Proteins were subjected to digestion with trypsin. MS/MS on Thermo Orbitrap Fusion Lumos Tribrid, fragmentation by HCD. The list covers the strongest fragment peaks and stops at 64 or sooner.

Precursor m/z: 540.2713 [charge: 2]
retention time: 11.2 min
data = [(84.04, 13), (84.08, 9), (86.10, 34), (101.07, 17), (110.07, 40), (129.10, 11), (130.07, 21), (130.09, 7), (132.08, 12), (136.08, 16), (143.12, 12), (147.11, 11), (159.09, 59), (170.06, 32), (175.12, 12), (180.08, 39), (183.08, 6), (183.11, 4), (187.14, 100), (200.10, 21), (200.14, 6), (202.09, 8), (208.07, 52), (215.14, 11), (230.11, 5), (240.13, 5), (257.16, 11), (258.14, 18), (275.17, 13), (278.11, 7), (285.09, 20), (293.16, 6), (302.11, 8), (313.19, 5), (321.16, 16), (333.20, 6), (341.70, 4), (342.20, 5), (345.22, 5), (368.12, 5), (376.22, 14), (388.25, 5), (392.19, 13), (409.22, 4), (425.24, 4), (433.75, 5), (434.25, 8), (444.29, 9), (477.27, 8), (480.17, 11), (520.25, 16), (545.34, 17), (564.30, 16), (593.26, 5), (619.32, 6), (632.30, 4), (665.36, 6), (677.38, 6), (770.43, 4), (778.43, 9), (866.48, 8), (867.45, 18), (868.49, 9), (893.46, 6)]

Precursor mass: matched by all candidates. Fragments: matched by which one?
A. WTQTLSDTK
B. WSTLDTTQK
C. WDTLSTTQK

Answer C: WDTLSTTQK. Matched b and y ions stand at 2 for A, 5 for B and 9 for C.

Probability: 99%
Peaks accounted for:
- 159.09: imm. W
- 86.10: imm. L/I
- 258.14: y2-NH3
- 101.07: imm. Q
- 564.30: y5
- 376.22: y3
- 275.17: y2
- 84.04: imm. Q-NH3
- 129.10: y1-H2O
- 257.16: y2-H2O
- 147.11: y1
- 778.43: y7
- 84.08: imm. K-NH3
- 302.11: b2
- 477.27: y4
- 130.09: y1-NH3
- 893.46: y8
- 677.38: y6